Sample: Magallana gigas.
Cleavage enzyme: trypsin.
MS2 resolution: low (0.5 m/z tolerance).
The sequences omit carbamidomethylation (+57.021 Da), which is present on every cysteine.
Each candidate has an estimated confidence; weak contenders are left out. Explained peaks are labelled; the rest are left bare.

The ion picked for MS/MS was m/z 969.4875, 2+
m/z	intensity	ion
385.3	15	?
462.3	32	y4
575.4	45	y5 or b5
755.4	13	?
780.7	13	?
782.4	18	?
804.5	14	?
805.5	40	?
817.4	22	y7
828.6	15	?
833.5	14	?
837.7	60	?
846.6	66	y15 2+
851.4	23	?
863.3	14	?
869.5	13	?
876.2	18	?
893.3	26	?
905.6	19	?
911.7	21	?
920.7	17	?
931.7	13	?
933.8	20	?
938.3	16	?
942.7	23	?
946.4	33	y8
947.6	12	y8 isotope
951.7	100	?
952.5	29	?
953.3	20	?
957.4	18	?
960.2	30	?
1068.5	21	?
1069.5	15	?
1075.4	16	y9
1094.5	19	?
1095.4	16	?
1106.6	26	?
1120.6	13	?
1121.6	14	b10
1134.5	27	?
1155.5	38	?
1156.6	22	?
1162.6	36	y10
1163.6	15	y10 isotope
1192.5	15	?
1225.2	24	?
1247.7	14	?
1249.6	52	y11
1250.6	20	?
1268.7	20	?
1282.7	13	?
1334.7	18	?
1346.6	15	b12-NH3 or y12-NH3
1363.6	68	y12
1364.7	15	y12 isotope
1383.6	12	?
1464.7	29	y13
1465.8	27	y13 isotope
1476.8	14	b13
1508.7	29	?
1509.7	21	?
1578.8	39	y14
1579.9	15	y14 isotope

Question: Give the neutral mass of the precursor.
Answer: Taking the proton mass 1.00728 off the m/z and then multiplying by 2 gives 1936.960 Da.

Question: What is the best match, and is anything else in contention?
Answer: {"FVINTNSSEEEILSDLK": "confident, 99%"}